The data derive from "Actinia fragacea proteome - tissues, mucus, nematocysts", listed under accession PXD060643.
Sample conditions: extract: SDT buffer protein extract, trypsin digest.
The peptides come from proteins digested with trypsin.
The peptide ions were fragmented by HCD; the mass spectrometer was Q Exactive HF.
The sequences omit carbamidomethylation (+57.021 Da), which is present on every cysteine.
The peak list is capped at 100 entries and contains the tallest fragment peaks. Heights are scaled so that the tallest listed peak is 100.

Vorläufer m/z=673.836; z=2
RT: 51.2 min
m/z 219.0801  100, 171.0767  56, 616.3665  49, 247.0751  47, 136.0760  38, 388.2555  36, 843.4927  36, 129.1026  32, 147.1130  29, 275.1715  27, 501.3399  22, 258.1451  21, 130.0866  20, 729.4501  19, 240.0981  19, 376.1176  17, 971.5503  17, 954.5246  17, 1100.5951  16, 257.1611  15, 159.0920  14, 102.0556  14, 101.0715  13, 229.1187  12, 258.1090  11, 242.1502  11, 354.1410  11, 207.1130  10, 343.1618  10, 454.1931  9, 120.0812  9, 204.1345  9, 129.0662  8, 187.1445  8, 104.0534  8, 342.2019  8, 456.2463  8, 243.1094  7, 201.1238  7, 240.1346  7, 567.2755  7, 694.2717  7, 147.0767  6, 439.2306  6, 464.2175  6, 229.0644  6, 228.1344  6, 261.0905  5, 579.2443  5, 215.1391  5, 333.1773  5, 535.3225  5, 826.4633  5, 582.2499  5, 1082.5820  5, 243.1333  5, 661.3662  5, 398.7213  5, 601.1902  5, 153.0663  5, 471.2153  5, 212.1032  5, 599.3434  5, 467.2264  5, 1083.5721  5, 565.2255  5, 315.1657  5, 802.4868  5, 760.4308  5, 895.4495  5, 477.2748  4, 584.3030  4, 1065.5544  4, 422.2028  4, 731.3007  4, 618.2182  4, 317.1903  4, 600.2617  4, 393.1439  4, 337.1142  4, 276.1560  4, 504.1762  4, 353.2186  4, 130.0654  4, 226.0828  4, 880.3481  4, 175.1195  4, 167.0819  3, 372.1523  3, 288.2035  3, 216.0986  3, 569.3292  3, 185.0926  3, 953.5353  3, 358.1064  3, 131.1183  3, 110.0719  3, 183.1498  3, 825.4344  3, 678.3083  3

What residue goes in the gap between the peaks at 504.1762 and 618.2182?
The spacing of 114.0420 matches asparagine (N), whose residue mass is 114.0429.

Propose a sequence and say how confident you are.
* DMEQNIDILQK 99%

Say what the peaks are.
147.11,y1
275.17,y2
388.26,y3
501.34,y4
616.37,y5
729.45,y6
843.49,y7
971.55,y8
1100.60,y9
247.08,b2
376.12,b3
504.18,b4
618.22,b5
731.30,b6
129.10,y1-H2O
130.09,y1-NH3
257.16,y2-H2O
258.15,y2-NH3
599.34,y5-NH3
826.46,y7-NH3
953.54,y8-H2O
954.52,y8-NH3
477.27,y8-H2O(2+)
1082.58,y9-H2O
1083.57,y9-NH3
229.06,b2-H2O
358.11,b3-H2O
601.19,b5-NH3
219.08,a2
201.12,internal-ID-CO
228.13,internal-NI
229.12,internal-ID
240.10,internal-EQ-H2O
242.15,internal-LQ
243.11,internal-QN
258.11,internal-EQ
261.09,internal-ME
342.20,internal-IDI
343.16,internal-NID
354.14,internal-EQN-H2O
372.15,internal-EQN
456.25,internal-NIDI
101.07,immonium Q
102.06,immonium E
104.05,immonium M

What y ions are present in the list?
y1, y2, y3, y4, y5, y6, y7, y8 and y9.

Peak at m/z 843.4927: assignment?
The ion y7 gives the peak at m/z 843.4927; it corresponds to the last 7 residues (NIDILQK), charge 1+.

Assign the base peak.
That's a2 at m/z 219.0801, in other words the first 2 residues (DM), charge 1+, minus CO.

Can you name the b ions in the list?
b2, b3, b4, b5 and b6.